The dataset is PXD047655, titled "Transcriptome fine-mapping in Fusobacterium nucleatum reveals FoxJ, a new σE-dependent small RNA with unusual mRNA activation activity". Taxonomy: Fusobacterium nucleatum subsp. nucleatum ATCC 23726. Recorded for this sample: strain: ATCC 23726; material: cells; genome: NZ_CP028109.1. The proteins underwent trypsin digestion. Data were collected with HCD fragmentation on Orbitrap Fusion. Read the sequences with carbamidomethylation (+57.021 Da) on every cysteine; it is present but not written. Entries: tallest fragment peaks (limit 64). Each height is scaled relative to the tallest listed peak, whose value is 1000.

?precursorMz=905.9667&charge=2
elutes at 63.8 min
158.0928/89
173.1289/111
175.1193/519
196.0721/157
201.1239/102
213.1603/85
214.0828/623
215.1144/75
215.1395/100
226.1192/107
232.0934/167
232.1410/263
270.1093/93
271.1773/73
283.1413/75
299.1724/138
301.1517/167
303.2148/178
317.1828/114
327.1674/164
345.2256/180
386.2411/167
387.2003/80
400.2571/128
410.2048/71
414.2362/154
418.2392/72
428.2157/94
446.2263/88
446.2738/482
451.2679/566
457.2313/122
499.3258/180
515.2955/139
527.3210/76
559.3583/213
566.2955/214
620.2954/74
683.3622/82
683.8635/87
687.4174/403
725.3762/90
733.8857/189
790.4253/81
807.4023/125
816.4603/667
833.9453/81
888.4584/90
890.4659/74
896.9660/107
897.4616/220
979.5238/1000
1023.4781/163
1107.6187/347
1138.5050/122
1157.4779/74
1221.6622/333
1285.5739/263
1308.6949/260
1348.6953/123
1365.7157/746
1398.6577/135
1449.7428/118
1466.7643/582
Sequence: GSSLTGSNKYEQITLGR (99%)
Elemental formula: C76H127N23O28
Monoisotopic mass: 1809.9221 Da
Precursor mass error: -1.8 ppm
Share of listed intensity explained: 68%
Source protein: Outer membrane protein transport protein, Ompp1/FadL/TodX family (HMPREF0397_0080, D5RA45)
Location: 142-158
Species: Fusobacterium nucleatum
Labelled peaks:
158.0928/89 (y1-NH3)
173.1289/111 (int(SL-CO))
175.1193/519 (y1)
196.0721/157 (unknown)
201.1239/102 (int(SL))
213.1603/85 (unknown)
214.0828/623 (b3-H2O)
215.1144/75 (y2-NH3)
215.1395/100 (int(LT))
226.1192/107 (unknown)
232.0934/167 (b3)
232.1410/263 (y2)
270.1093/93 (unknown)
271.1773/73 (unknown)
283.1413/75 (unknown)
299.1724/138 (unknown)
301.1517/167 (unknown)
303.2148/178 (unknown)
317.1828/114 (unknown)
327.1674/164 (b4-H2O)
345.2256/180 (y3)
386.2411/167 (unknown)
387.2003/80 (int(GSNK))
400.2571/128 (unknown)
410.2048/71 (unknown)
414.2362/154 (unknown)
418.2392/72 (unknown)
428.2157/94 (b5-H2O)
446.2263/88 (b5)
446.2738/482 (y4)
451.2679/566 (unknown)
457.2313/122 (unknown)
499.3258/180 (unknown)
515.2955/139 (unknown)
527.3210/76 (unknown)
559.3583/213 (y5)
566.2955/214 (unknown)
620.2954/74 (unknown)
683.3622/82 (y12 2+)
683.8635/87 (y12 2+ isotope)
687.4174/403 (y6)
725.3762/90 (y13-NH3 2+)
733.8857/189 (y13 2+)
790.4253/81 (y14 2+)
807.4023/125 (unknown)
816.4603/667 (y7)
833.9453/81 (y15 2+)
888.4584/90 (unknown)
890.4659/74 (unknown)
896.9660/107 (p-H2O 2+)
897.4616/220 (p-NH3 2+)
979.5238/1000 (y8)
1023.4781/163 (unknown)
1107.6187/347 (y9)
1138.5050/122 (unknown)
1157.4779/74 (unknown)
1221.6622/333 (y10)
1285.5739/263 (unknown)
1308.6949/260 (y11)
1348.6953/123 (y12-NH3)
1365.7157/746 (y12)
1398.6577/135 (unknown)
1449.7428/118 (y13-NH3)
1466.7643/582 (y13)